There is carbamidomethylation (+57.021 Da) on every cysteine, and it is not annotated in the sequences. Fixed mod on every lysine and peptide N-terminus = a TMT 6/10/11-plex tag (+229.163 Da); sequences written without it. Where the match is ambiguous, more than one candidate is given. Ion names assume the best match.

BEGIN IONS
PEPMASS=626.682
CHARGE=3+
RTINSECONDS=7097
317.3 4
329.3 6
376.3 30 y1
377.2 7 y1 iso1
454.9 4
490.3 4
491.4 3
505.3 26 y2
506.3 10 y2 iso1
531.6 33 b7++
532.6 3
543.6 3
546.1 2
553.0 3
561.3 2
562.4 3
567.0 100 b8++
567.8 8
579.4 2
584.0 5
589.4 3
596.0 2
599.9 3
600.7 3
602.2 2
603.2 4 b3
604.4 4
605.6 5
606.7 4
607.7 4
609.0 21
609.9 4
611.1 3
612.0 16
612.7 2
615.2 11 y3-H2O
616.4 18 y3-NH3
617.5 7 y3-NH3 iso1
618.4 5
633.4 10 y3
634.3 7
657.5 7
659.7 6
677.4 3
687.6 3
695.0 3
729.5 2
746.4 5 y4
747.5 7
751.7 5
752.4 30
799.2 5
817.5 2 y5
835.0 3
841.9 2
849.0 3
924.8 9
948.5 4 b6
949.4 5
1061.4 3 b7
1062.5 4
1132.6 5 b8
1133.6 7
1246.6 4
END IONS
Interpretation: EIMSEEIALQEK
How sure: 0.99
Close rivals: none
Modifications: only the fixed ones
Chemical formula: C76[13C]8H142N16[15N]2O27S
Monoisotopic mass: 1877.0222 Da
Explained intensity: 53%
Species: Homo sapiens
Observed mass: 1877.024 Da
Residues whose order the peaks leave open: E1-M3, S4-E6

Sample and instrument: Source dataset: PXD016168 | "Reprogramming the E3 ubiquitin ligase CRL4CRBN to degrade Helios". The sample material stems from Homo sapiens. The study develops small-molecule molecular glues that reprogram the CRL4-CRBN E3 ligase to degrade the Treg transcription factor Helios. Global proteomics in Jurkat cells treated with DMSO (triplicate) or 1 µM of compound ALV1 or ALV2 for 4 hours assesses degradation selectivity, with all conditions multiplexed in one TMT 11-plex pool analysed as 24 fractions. The sample: run type: fraction series; strain: Jurkat; material: cells; health: T-cell acute lymphoblastic leukemia cell line; time: 4 hours; tmt channels: vehicle (DMSO) x3, ALV1 1 µM, ALV2 1 µM; fraction: 1. The peptides come from proteins digested with trypsin. Spectra from Orbitrap Fusion Lumos, fragmentation method CID. Fragment tolerance: 0.5 m/z.